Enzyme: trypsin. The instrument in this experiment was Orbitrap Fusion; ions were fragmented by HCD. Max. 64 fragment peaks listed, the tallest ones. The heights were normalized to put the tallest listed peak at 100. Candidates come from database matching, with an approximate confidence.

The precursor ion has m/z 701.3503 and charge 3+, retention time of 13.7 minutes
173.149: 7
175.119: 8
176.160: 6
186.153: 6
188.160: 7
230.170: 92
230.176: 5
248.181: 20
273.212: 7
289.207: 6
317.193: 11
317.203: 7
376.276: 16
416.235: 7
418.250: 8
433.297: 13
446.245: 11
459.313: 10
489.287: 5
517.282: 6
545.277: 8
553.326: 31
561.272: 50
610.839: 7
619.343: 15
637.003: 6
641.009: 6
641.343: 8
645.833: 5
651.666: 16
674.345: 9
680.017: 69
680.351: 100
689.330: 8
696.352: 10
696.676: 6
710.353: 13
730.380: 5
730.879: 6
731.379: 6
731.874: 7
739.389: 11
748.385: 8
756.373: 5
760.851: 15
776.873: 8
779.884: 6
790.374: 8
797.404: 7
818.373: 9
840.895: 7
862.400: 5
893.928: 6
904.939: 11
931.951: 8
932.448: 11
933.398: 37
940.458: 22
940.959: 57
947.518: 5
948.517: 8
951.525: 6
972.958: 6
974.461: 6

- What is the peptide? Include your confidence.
    (+229.16)-SEDQEDK(+229.16)EC(+57.02)M(+15.99)K(+229.16)	0.99

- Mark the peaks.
  230.170 tag ion; 289.207 a1; 317.203 b1; 376.276 y1; 418.250 a2; 446.245 b2; 459.313 y2-CH4SO; 561.272 b3; 619.343 y3-CH4SO; 645.833 b7++; 680.017 parent-CH4SO+++; 680.351 parent-CH4SO+++ isotope; 689.330 b4; 710.353 b8++; 748.385 y4-CH4SO; 790.374 b9++; 818.373 b5; 933.398 b6

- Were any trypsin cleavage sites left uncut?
  Yes, 1; the enzyme did not cut after K7.

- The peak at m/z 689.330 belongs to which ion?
  Ion: b4. m/z: 689.330. Corresponds to the first 4 residues (SEDQ), charge 1+.